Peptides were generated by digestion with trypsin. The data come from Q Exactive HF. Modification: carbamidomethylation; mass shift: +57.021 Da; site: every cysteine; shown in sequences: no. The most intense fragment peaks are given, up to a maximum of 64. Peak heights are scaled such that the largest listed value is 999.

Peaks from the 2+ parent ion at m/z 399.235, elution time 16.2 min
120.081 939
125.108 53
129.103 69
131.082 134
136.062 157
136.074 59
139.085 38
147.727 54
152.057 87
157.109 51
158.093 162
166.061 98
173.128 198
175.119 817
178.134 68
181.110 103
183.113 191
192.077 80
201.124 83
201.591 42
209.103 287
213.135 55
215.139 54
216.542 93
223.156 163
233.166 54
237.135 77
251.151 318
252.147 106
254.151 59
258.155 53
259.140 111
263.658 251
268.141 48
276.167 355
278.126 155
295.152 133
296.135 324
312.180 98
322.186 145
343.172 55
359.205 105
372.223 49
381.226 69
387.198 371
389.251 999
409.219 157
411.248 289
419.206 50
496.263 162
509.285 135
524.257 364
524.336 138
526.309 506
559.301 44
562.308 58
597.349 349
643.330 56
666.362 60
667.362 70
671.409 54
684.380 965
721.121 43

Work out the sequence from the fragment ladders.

The precursor at m/z 399.235 with charge 2+ has a neutral mass of 796.455 Da.

y ions, from the C-terminus, starting at water plus a proton (19.018):
y1 175.119: +156.101 = R
y2 276.167: +101.048 = T
y3 389.251: +113.084 = L/I
y4 526.309: +137.058 = H
y5 597.349: +71.040 = A
y6 684.380: +87.031 = S
Step from the last y ion to MH+: 113.08 = L/I

Here is the b series, read from the N-terminus and starting from a proton (1.007):
b2 201.124: +200.117 = a gap that may be L/I + S, or T + V (this step gives no order)
b4 409.219: +208.095 = a gap that may be A + H (this step gives no order)
MH+ less water exceeds the last b ion by 370.23, corresponding to a gap that this step does not resolve

The peptide that matches is ISAHLTR, with a calculated mass of 796.456 Da. The masses do not tell L from I, so that choice is not read from the ladders.

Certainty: very strong, 99%
Fragment assignments: 157.109 y1-H2O | 158.093 y1-NH3 | 173.128 a2 | 175.119 y1 | 181.110 AH-CO internal | 183.113 b2-H2O | 201.124 b2 | 209.103 AH internal | 215.139 LT internal | 223.156 HL-CO internal | 251.151 HL internal | 254.151 b3-H2O | 258.155 y2-H2O | 259.140 y2-NH3 | 263.658 y4++ | 276.167 y2 | 278.126 SAH-H2O internal | 296.135 SAH internal | 312.180 b6++ | 322.186 AHL internal | 372.223 y3-NH3 | 381.226 a4 | 389.251 y3 | 409.219 b4 | 509.285 y4-NH3 | 526.309 y4 | 597.349 y5 | 666.362 y6-H2O | 684.380 y6